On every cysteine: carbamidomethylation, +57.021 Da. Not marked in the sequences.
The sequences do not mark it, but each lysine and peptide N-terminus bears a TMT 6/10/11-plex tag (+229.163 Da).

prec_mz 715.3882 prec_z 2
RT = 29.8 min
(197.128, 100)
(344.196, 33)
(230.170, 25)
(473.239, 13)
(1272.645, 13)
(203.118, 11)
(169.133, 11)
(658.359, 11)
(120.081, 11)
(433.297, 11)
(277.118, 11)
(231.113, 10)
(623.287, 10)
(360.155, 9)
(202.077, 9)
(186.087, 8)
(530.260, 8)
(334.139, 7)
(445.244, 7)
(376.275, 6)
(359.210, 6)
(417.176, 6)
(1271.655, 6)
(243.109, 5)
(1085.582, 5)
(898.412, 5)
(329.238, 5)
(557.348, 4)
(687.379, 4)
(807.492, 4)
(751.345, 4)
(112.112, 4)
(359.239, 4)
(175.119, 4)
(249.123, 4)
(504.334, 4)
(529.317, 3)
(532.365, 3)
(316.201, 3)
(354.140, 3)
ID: DYDQFVGK
ID confidence: 90%
Theoretical neutral mass: 1428.7655 Da; Share of listed intensity explained: 20%; Bonds covered: 6 of 7; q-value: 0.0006; Measured neutral mass: 1428.762 Da
Peak annotations:
120.081  F immonium
230.170  whole tag
376.275  y1
433.297  y2
532.365  y3
623.287  b3
751.345  b4
807.492  y5
898.412  b5
1085.582  y7

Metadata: Source organism: Chryseobacterium sp. P567. Sample details: strain: WX1; material: cells; time: 24 h; medium: doxycycline degradation medium. Enzymatic digestion was performed using trypsin. Precursors were fragmented using HCD; instrument: Orbitrap Exploris 480.